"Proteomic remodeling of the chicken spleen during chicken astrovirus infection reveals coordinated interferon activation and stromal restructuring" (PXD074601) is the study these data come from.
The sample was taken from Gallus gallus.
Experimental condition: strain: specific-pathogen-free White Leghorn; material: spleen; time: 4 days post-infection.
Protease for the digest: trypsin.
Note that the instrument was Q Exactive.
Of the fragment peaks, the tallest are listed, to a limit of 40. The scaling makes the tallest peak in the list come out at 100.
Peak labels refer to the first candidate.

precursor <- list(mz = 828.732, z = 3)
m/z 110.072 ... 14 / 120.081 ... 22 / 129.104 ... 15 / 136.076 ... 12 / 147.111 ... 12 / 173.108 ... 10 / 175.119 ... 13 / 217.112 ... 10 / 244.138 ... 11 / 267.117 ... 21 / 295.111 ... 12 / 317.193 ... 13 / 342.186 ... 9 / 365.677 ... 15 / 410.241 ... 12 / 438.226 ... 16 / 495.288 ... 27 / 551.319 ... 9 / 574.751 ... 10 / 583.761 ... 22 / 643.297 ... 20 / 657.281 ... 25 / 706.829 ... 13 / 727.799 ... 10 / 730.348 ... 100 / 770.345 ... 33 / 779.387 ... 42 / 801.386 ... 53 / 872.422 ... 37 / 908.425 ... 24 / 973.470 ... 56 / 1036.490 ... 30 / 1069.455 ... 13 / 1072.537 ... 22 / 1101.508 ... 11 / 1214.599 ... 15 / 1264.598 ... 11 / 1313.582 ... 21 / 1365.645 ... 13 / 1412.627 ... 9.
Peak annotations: 110.072 (Imm-H), 120.081 (Imm-F), 175.119 (y1), 317.193 (y3), 365.677 (y7++), 574.751 (b10-H2O++), 583.761 (b10++), 706.829 (b12++), 730.348 (y7), 770.345 (b6), 801.386 (y8), 872.422 (y9), 973.470 (y10), 1069.455 (b9), 1072.537 (y11), 1313.582 (b11)
Interpretation: FNEEHIPDSPFVVTAAPNSDAAR
Chance of being right: 0.99
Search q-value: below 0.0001
Neutral mass: 2483.174 Da